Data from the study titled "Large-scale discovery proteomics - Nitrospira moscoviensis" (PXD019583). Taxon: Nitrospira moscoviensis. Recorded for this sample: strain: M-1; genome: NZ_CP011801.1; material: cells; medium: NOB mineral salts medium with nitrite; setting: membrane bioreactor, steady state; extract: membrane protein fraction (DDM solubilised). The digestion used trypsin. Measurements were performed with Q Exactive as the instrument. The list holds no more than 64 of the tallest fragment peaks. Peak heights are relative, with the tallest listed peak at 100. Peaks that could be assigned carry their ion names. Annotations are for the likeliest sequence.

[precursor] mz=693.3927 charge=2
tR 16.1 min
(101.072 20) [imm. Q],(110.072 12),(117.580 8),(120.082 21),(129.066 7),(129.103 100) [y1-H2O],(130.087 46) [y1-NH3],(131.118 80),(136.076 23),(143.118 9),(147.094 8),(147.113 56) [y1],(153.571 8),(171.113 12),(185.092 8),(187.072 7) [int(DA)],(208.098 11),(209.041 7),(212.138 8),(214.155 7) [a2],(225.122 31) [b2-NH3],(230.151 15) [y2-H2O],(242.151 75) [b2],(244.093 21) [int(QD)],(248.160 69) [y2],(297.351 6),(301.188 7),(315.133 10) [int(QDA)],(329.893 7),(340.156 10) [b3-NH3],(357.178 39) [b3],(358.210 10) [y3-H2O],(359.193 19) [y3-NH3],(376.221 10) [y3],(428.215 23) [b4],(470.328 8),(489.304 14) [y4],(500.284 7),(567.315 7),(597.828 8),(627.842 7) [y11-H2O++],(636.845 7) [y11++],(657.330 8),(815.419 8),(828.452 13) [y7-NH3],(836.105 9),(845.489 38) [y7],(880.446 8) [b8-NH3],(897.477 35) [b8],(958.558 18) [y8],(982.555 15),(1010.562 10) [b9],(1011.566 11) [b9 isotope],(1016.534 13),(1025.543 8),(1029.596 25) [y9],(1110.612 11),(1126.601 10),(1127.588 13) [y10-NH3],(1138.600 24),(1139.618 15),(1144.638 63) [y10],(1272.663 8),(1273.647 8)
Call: LQDAIAREIQTK, confident
PTMs: none | Formula: C59H104N18O20 | Matched intensity: 67% | Cleavages seen: 9 of 11 | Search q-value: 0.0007 | Taxon: Nitrospira moscoviensis | Residues the ladder does not order: A6-E8